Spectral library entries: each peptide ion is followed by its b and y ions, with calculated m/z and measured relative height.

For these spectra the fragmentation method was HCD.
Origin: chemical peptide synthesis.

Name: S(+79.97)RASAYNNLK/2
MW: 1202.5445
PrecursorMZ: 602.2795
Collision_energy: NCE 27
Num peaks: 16
147.113 84 y(1)
260.197 51 y(2)
324.107 13 b(2)
374.240 22 y(3)
472.685 40 b(8)^2
482.176 8 b(4)
518.780 100 y(9)^2
529.227 14 b(9)^2
651.346 10 y(5)
716.276 26 b(6)
722.383 12 y(6)
809.415 16 y(7)
830.319 39 b(7)
880.452 39 y(8)
944.362 86 b(8)
1057.446 45 b(9)

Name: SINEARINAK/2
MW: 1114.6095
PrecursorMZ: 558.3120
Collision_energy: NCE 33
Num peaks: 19
147.113 22 y(1)
201.123 19 b(2)
218.150 9 y(2)
315.166 9 b(3)
332.193 4 y(3)
336.711 2 y(6)^2
444.209 2 b(4)
445.277 3 y(4)
449.741 6 b(8)^2
458.254 24 y(8)^2
514.796 10 y(9)^2
601.378 5 y(5)
671.347 7 b(6)
672.415 26 y(6)
784.431 8 b(7)
801.458 21 y(7)
898.474 36 b(8)
915.501 100 y(8)
969.511 8 b(9)

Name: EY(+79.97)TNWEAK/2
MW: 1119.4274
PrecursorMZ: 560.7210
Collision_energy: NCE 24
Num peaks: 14
147.113 32 y(1)
218.150 100 y(2)
347.193 92 y(3)
373.080 18 b(2)
474.127 3 b(3)
496.200 1 y(7)^2
533.272 65 y(4)
588.170 3 b(4)
647.315 44 y(5)
748.362 68 y(6)
774.249 5 b(5)
903.292 3 b(6)
974.329 2 b(7)
991.392 9 y(7)

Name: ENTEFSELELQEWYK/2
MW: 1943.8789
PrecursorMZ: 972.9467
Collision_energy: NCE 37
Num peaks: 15
147.113 42 y(1)
244.093 64 b(2)
310.176 84 y(2)
345.140 35 b(3)
474.183 14 b(4)
496.255 100 y(3)
625.298 57 y(4)
753.357 42 y(5)
866.441 44 y(6)
995.483 33 y(7)
1108.567 27 y(8)
1237.610 12 y(9)
1324.642 32 y(10)
1471.710 12 y(11)
1701.801 6 y(13)

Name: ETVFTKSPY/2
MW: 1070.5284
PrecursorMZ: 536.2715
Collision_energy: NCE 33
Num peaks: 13
182.081 9 y(1)
231.098 23 b(2)
279.134 100 y(2)
330.166 5 b(3)
366.166 43 y(3)
371.692 7 y(6)^2
421.226 1 y(7)^2
494.261 25 y(4)
578.282 2 b(5)
595.309 44 y(5)
742.377 42 y(6)
793.409 7 b(7)
841.445 7 y(7)